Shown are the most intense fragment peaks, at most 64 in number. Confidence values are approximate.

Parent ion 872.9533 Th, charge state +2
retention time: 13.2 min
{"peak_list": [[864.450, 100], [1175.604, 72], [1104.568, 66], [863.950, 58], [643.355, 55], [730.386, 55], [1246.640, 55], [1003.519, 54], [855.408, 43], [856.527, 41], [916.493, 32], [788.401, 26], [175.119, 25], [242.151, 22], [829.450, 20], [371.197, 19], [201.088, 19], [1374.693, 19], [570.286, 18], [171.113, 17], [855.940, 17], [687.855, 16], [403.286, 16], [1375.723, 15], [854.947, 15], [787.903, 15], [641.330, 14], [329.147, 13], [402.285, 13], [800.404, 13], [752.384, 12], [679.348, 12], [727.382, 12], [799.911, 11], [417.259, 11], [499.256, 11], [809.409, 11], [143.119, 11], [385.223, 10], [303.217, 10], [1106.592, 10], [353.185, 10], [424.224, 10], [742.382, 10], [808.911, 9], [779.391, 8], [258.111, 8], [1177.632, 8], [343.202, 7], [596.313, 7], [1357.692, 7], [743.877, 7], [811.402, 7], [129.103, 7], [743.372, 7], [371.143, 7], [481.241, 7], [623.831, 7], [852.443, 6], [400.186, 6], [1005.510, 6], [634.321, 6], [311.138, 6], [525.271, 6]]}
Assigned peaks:
y2+ 303.217
y3+ 417.259
y5+ 643.355
y6+ 730.386
y7+ 829.450
y8+ 916.493
y9+ 1003.519
y10+ 1104.568
y11+ 1175.604
y12+ 1246.640
y12++ 623.831
y13+ 1374.693
y13++ 687.855
y14++ 752.384
y15++ 787.903
b2+ 171.113
b3+ 242.151
b4+ 371.197
b5+ 499.256
b6+ 570.286
b7+ 641.330
b8+ 742.382
y1-H2O+ 129.103
y13-NH3+ 1357.692
y13-NH3++ 679.348
y14-H2O++ 743.372
y15-NH3++ 779.391
b4-H2O+ 353.185
b5-H2O+ 481.241
b9-H2O+ 811.402
a2+ 143.119
prec-H2O++ 863.950
int AE 201.088
int EQ 258.111
int AEQ-H2O 311.138
int AEQ 329.147
int AEQA 400.186
y14-H2O++ isotope 743.877
y15++ isotope 788.401
prec-H2O++ isotope 864.450
Sequences that fit:
* GLAEQAATSSVSPENRK	99%
Modifications: none; Calculated monoisotopic mass: 1743.8751 Da; Precursor mass error: +9.7 ppm; Matched intensity: 74%; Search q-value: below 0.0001; Protein: Flagellar hook-associated protein FlgL, putative (DVU_0520, Q72EP9); Species: Nitratidesulfovibrio vulgaris; Precursor neutral mass: 1743.892 Da; Order not shown by the fragments: G1-L2, P13-E14, R16-K17

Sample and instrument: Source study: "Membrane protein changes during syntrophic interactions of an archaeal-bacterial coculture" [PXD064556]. Species listed for the study: Nitratidesulfovibrio vulgaris str. Hildenborough and Methanococcus maripaludis S2. The enzyme used for digestion was trypsin. The peptide ions were fragmented by HCD; the mass spectrometer was Orbitrap Exploris 480.